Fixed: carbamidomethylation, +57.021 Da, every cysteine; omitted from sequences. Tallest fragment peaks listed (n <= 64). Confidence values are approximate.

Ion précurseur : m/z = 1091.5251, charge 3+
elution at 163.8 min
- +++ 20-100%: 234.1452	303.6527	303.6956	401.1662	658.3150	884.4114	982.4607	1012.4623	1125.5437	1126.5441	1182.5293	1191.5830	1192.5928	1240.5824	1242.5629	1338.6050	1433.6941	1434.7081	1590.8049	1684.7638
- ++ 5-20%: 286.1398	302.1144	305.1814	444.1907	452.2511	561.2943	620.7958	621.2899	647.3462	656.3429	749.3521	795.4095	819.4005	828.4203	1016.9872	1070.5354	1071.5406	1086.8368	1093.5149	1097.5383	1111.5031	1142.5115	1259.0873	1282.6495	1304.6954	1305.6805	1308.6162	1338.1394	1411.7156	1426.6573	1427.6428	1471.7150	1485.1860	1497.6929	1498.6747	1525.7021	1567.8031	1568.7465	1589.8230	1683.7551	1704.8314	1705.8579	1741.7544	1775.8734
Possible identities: {"VSAERDPEQIDWAADGVEIVLEATGFFASK and a sodium ion in place of a proton (+21.982 Da), position not fixed by the fragments": "90%"}
Protein match: Glyceraldehyde-3-phosphate dehydrogenase (gapC, Q8DVV3)
Residues: 74-103
Organism: Streptococcus mutans
Precursor neutral mass: 3271.553 Da
Peak labels: 234.1452 y2+ | 286.1398 internal GVE | 302.1144 internal DW | 305.1814 y3+ | 401.1662 internal DGVE | 444.1907 internal DWAA | 452.2511 y4+ | 620.7958 b11++ | 656.3429 y6+ | 658.3150 b6+ | 749.3521 b13++ | 795.4095 y15++ | 828.4203 y8+ | 884.4114 b8+ | 1012.4623 b9+ | 1016.9872 y19++ | 1125.5437 b10+ | 1126.5441 b10+ isotope | 1191.5830 y11+ | 1192.5928 y11+ isotope | 1240.5824 b11+ | 1304.6954 y12+ | 1426.6573 b12+ | 1434.7081 y26-H2O++ | 1497.6929 b13+ | 1568.7465 b14+ | 1589.8230 y15+ | 1683.7551 b15+ | 1684.7638 b15+ isotope | 1704.8314 y16+ | 1775.8734 y17+

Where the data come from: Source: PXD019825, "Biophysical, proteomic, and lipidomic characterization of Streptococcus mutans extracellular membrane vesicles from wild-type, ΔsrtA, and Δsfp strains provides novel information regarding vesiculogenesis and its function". Taxon: Streptococcus mutans serotype C. Recorded for this sample: material: cytoplasmic membrane; medium: Terleckyj defined medium; genotype: wild type. Protease used: trypsin. MS used: Q Exactive HF.